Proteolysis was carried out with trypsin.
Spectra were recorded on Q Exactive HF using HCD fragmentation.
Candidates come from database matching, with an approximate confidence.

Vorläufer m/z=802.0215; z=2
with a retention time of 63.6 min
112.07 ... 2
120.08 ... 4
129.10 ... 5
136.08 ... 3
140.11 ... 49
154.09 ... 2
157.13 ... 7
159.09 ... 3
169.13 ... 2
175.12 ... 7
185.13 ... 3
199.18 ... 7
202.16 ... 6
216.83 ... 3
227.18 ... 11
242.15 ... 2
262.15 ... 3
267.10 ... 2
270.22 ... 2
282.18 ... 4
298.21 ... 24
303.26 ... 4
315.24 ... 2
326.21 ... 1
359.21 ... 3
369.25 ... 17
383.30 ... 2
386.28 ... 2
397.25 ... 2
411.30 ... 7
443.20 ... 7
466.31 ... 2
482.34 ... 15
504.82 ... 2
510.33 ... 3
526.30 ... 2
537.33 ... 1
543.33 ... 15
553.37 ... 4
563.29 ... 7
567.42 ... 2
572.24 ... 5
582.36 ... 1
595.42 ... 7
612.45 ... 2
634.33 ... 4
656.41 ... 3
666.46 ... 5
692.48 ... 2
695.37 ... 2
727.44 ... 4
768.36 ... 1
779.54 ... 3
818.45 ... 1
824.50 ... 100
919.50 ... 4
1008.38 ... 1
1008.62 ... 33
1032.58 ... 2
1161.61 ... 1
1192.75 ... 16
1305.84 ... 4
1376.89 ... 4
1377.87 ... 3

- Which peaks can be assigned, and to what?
  175.12,y1 +R
262.15,y2 +S
543.33,y5 +PAL
656.41,y6 +L
727.44,y7 +A
824.50,y8 +P
1008.62,y9 +K[+56.0262]
504.82,y9²⁺
1192.75,y10 +K[+56.0262]
1305.84,y11 +L
227.18,b2 +LL
298.21,b3 +A
411.30,b4 +L
595.42,b5 +K[+56.0262]
779.54,b6 +K[+56.0262]
526.30,y5-NH3
199.18,a2
270.22,a3
383.30,a4
157.13,internal LA-CO
185.13,internal LA
282.18,internal K[+56.0262]P
369.25,internal K[+56.0262]K[+56.0262]
466.31,internal K[+56.0262]K[+56.0262]P
482.34,internal LK[+56.0262]K[+56.0262]

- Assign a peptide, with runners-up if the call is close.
  1) LLALK[+56.0262]K[+56.0262]PALPALSR | fairly high, 90%

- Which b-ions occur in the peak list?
  b2, b3, b4, b5 and b6.

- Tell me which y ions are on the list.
  y1, y2, y5, y6, y7, y8, y9, y10 and y11.

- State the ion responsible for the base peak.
  What appears at m/z 824.50 is y8, namely the last 8 residues (PALPALSR), charge 1+.

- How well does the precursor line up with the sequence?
  Compared with the calculated m/z (802.0189), the error amounts to +3.2 ppm.